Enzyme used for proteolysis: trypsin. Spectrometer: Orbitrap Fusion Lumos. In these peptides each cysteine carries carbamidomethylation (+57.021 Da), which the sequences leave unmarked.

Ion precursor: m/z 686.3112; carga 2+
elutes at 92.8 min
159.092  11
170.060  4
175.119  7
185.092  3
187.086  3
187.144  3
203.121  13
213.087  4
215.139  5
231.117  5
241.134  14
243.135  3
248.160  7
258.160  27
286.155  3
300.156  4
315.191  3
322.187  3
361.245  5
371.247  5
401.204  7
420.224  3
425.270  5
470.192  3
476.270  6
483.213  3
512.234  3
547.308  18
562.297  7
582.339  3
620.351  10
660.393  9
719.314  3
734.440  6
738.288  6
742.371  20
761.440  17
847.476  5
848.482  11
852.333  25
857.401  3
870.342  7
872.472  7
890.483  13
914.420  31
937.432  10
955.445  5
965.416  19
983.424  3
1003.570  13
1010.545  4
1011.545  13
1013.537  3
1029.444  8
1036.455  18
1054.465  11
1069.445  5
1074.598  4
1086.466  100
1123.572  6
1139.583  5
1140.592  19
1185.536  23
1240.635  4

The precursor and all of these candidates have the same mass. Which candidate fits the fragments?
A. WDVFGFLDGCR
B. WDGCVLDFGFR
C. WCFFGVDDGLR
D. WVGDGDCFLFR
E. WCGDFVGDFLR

Candidate D: WVGDGDCFLFR. Totals of matched b and y ions: 2 for A, 3 for B, 2 for C, 10 for D and 2 for E.

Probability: 99%
Fragment matches:
1086.47	y9
914.42	y7
258.16	a2
1185.54	y10
742.37	y5
159.09	Imm-W
1029.44	y8
175.12	y1
1069.45	y9-NH3
857.40	y6
582.34	y4
322.19	y2
286.16	b2
Probable second peptide in the scan: ETEQMHNIALETIADITK, 3+, precursor 686.35. Ions: y2 248.16, y3 361.25, y4 476.27, y5 547.31, y6 660.39, y7 761.44, b7 870.34, y8 890.48, b8 983.42, y9 1003.57, b9 1054.47, y10 1074.60